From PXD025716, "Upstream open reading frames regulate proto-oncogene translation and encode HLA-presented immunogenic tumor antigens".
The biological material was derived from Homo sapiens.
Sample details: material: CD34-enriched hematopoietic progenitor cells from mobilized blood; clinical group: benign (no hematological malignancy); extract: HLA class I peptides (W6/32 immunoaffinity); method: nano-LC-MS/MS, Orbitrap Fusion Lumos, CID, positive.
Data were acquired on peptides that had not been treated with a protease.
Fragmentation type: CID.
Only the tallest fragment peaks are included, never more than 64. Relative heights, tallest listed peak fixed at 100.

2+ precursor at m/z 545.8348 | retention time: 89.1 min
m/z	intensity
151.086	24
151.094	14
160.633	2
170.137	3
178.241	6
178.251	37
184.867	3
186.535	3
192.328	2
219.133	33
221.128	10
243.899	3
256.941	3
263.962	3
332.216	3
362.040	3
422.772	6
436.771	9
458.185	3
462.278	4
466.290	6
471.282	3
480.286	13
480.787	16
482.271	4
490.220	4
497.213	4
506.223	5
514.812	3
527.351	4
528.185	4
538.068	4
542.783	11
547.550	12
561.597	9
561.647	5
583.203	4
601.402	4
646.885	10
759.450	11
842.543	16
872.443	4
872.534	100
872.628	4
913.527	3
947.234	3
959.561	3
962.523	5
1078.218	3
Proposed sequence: TFLQRLISL, strong, 95%
Elemental formula: C51H87N13O13 | Theoretical neutral mass: 1089.6546 Da | Error: +0.4 ppm | Intensity explained: 46% | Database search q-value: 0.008 | Protein: Lipopolysaccharide-responsive and beige-like anchor protein (LRBA, P50851) | Taxon: Homo sapiens
Fragment assignments:
ion	m/z
y2+	219.133
y3+	332.216
y5+	601.402
y7+	842.543
b6+	759.450
b7+	872.534
b7++	436.771
b8+	959.561
b8++	480.286
b8-H2O++	471.282
a2+	221.128